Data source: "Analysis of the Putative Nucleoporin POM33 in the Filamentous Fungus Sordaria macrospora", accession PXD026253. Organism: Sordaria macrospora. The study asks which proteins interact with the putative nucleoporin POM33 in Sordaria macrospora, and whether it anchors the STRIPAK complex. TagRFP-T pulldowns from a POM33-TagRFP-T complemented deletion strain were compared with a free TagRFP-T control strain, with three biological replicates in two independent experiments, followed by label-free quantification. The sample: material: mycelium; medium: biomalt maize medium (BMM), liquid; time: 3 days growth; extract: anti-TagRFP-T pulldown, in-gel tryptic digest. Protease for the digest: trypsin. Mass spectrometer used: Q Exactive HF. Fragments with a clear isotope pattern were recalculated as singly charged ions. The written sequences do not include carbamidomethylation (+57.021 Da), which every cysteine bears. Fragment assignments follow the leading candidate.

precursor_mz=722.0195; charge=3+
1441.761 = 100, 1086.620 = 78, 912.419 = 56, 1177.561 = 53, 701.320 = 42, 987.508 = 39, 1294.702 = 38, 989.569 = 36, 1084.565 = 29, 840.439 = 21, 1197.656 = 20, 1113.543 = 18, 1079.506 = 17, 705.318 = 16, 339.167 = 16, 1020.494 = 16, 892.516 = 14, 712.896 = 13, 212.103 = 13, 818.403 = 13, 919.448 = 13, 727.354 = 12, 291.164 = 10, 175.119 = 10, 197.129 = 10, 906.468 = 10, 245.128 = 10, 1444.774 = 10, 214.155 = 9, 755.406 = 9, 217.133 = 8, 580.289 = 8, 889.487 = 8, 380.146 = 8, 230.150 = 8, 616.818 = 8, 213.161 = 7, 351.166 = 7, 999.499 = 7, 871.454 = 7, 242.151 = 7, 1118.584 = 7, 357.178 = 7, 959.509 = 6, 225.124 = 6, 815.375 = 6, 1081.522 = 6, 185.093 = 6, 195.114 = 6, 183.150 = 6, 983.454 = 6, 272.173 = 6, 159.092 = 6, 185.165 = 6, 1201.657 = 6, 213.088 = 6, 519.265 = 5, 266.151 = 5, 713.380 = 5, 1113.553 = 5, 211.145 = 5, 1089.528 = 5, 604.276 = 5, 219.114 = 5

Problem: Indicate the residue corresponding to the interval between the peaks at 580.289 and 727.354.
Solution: Gap 147.065: phenylalanine (F), residue mass 147.068.

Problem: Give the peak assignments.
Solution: y8 912.419; y11 1177.561; y6 701.320; b8 987.508; b9 1084.565; b7 840.439; b6 727.354; y1 175.119; b5 580.289; y6²⁺ 351.166; a8 959.509; y7 815.375; y9 983.454; internal PPA 266.151; y5 604.276

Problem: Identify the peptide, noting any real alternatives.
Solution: TNQVHFLFPPAPNPGQEDR (fairly confident, 90%)

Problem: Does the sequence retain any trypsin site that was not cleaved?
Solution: Count: 0.

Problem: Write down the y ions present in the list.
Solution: y1, y5, y6, y7, y8, y9 and y11.